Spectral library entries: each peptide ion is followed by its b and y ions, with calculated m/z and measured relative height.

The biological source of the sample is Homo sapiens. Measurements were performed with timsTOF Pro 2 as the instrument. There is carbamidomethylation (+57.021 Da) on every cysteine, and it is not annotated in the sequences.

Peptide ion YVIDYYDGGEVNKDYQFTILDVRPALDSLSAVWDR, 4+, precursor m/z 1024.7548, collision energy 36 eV
263.139	83	b(2)+
376.223	55	b(3)+
476.225	19	y(3)+
491.250	47	b(4)+
646.331	45	y(5)+
654.313	83	b(5)+
733.363	53	y(6)+
743.394	40	y(13)++
792.928	78	y(14)++
816.365	78	b(14)++
850.442	36	y(15)++
906.984	40	y(16)++
961.926	90	b(16)++
963.526	72	y(17)++
1014.050	62	y(18)++
1035.460	100	b(17)++
1087.584	45	y(19)++
1142.526	34	b(19)++
1233.145	71	y(21)++
1256.581	59	b(21)++

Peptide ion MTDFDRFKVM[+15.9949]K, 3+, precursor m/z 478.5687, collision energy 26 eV
294.148	33	y(2)+
470.258	53	y(7)++
543.792	100	y(8)++
601.305	40	y(9)++
651.829	33	y(10)++
668.380	23	y(5)+
824.481	32	y(6)+
939.508	12	y(7)+
1041.482	11	b(8)+
1086.576	13	y(8)+

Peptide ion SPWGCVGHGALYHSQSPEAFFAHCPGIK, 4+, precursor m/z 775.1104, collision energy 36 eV
414.271	100	y(4)+
465.237	50	y(8)++
561.761	48	b(11)++
574.302	24	y(5)+
687.337	80	y(12)++
711.361	44	y(6)+
730.853	85	y(13)++
782.398	19	y(7)+
838.398	37	y(15)++
929.466	98	y(8)+
975.931	22	b(18)++
1011.450	46	b(19)++
1084.984	89	b(20)++

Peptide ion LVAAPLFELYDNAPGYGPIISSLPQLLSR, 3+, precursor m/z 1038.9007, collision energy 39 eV
262.151	11	y(2)+
355.234	35	b(4)+
662.403	100	y(12)++
690.914	51	y(13)++
712.439	27	b(7)+
713.430	10	y(6)+
826.515	36	y(7)+
849.483	45	y(16)++
885.001	52	y(17)++
913.547	43	y(8)+
954.566	59	b(9)+
1000.579	11	y(9)+
1113.663	26	y(10)+
1117.629	11	b(10)+
1202.131	56	y(22)++
1380.734	27	y(25)++

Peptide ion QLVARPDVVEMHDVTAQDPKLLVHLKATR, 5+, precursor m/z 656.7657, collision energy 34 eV
347.204	75	y(3)+
475.299	85	y(4)+
525.843	72	y(9)++
588.383	45	y(5)+
589.890	18	y(10)++
638.417	70	y(11)++
725.442	77	y(6)+
780.436	38	b(7)+
795.478	67	y(14)++
824.510	22	y(7)+
937.594	22	y(8)+
1002.994	38	b(18)++
1051.520	100	b(19)++

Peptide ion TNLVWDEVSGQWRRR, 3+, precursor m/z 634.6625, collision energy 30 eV
216.098	26	b(2)+
329.182	65	b(3)+
428.250	33	b(4)+
429.744	38	y(6)++
587.315	33	y(9)++
644.829	21	y(10)++
729.357	96	b(6)+
737.869	100	y(11)++
787.403	86	y(12)++
843.945	35	y(13)++
957.468	19	b(8)+

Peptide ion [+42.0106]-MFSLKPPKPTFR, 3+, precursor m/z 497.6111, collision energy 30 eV
260.648	97	y(4)++
373.221	69	y(6)++
421.748	100	y(7)++
423.235	40	y(3)+
520.288	36	y(4)+
585.853	91	y(10)++
648.383	23	y(5)+
745.436	22	y(6)+
842.488	44	y(7)+

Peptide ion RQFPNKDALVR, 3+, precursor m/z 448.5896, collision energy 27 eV
274.187	81	y(2)+
285.167	100	b(2)+
287.171	20	y(5)++
387.271	54	y(3)+
408.240	43	y(7)++
432.235	70	b(3)+
458.309	80	y(4)+
529.288	51	b(4)+
535.791	73	b(9)++
573.336	62	y(5)+
643.331	10	b(5)+
701.430	54	y(6)+
771.426	22	b(6)+
815.473	9	y(7)+

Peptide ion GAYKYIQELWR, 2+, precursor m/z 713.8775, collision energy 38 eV
292.129	36	b(3)+
361.198	100	y(2)+
420.224	68	b(4)+
474.282	15	y(3)+
583.287	68	b(5)+
603.325	33	y(4)+
696.372	14	b(6)+
731.383	65	y(5)+
844.468	83	y(6)+
1007.531	17	y(7)+
1135.626	32	y(8)+

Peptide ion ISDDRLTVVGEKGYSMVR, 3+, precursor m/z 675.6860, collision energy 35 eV
274.187	28	y(2)+
401.209	17	b(7)++
420.723	26	y(7)++
431.177	24	b(4)+
492.260	36	y(4)+
500.277	29	b(9)++
513.755	27	y(9)++
563.290	32	y(10)++
587.278	32	b(5)+
655.323	6	y(5)+
700.362	22	b(6)+
712.345	100	y(6)+
767.399	8	b(14)++
801.410	27	b(7)+
840.440	47	y(7)+
900.479	8	b(8)+
912.967	27	y(16)++
956.483	31	y(17)++
969.482	27	y(8)+
999.547	6	b(9)+
1026.504	14	y(9)+
1056.568	14	b(10)+
1125.572	14	y(10)+
1185.611	42	b(11)+
1224.641	14	y(11)+